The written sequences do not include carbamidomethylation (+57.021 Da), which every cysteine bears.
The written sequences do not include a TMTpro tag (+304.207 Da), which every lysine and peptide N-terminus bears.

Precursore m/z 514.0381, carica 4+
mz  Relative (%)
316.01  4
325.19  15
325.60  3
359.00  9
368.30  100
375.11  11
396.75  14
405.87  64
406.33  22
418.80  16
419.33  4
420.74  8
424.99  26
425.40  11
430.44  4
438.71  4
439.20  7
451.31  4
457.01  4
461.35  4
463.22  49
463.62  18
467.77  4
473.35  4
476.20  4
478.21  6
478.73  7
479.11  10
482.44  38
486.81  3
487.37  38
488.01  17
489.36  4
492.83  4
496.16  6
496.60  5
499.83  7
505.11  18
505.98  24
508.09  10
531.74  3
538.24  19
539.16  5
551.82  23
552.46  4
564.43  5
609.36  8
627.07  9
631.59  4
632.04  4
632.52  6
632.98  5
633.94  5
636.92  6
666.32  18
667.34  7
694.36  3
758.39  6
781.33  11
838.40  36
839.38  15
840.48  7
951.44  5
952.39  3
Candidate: VKHELGDGAYAER
Match probability: 99%
Modified residues: only the fixed ones
Elemental formula: C78[13C]14H147N21[15N]4O27
Theoretical neutral mass: 2052.1249 Da
Error: -0.8 ppm
Explained intensity: 45%
Backbone bonds with an ion: 10 of 12
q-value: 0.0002
Taxon: Streptomyces formicae
Order not shown by the fragments: V1-K2, A11-E12
Labelled peaks: 375.11 -> y3 | 418.80 -> b2^2 | 424.99 -> b6^3 | 463.22 -> b7^3 | 476.20 -> y9^2 | 482.44 -> b8^3 | 487.37 -> b3^2 | 505.98 -> b9^3 | 538.24 -> y4 | 539.16 -> y4 13C | 551.82 -> b4^2 | 627.07 -> b12^3 | 636.92 -> b6^2 | 666.32 -> y6 | 667.34 -> y6 13C | 694.36 -> b7^2 | 758.39 -> b9^2 | 781.33 -> y7 | 838.40 -> y8 | 839.38 -> y8 13C | 951.44 -> y9 | 952.39 -> y9 13C

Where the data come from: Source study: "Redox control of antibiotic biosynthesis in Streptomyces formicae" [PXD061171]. Taxonomy: Streptomyces formicae. Recorded for this sample: material: whole-cell biomass; medium: SFM agar; time: 5 days growth. Protein digestion was performed with trypsin. Instrument used: Orbitrap Eclipse. Fragmentation used: CID. MS2 resolution: low (0.5 m/z tolerance).